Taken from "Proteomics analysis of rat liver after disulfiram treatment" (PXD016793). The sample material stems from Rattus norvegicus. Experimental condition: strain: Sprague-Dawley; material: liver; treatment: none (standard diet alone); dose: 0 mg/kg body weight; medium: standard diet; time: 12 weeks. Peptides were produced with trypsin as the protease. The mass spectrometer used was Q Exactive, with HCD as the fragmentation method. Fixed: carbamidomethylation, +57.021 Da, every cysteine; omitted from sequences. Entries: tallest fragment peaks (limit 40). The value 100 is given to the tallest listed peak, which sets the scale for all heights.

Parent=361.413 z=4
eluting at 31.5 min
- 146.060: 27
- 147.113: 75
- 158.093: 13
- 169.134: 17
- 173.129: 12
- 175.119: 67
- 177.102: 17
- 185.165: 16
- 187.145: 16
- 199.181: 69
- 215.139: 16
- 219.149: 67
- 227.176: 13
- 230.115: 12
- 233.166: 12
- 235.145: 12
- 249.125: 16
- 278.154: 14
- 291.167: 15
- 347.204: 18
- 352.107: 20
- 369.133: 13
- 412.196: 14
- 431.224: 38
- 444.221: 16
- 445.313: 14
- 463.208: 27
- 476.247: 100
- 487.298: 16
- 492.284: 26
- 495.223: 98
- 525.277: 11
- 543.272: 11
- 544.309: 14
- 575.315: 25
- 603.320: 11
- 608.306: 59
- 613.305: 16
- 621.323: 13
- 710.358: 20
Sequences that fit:
1. CAHYVDGPHCVK: highly likely, 90%
Mods: only the fixed ones; Intensity explained: 9%; Cleavages seen: 3 of 11; From protein: Receptor protein-tyrosine kinase (Egfr, A0ABK0LZB0); Location: 587-598; Precursor neutral mass: 1441.623 Da
Peak labels:
- 146.060: 27 (?)
- 147.113: 75 (y(1))
- 158.093: 13 (?)
- 169.134: 17 (?)
- 173.129: 12 (?)
- 175.119: 67 (?)
- 177.102: 17 (?)
- 185.165: 16 (?)
- 187.145: 16 (?)
- 199.181: 69 (?)
- 215.139: 16 (?)
- 219.149: 67 (?)
- 227.176: 13 (?)
- 230.115: 12 (?)
- 233.166: 12 (?)
- 235.145: 12 (?)
- 249.125: 16 (?)
- 278.154: 14 (?)
- 291.167: 15 (?)
- 347.204: 18 (?)
- 352.107: 20 (?)
- 369.133: 13 (b(3))
- 412.196: 14 (?)
- 431.224: 38 (?)
- 444.221: 16 (?)
- 445.313: 14 (?)
- 463.208: 27 (?)
- 476.247: 100 (?)
- 487.298: 16 (?)
- 492.284: 26 (?)
- 495.223: 98 (?)
- 525.277: 11 (?)
- 543.272: 11 (y(4))
- 544.309: 14 (?)
- 575.315: 25 (?)
- 603.320: 11 (?)
- 608.306: 59 (?)
- 613.305: 16 (?)
- 621.323: 13 (?)
- 710.358: 20 (?)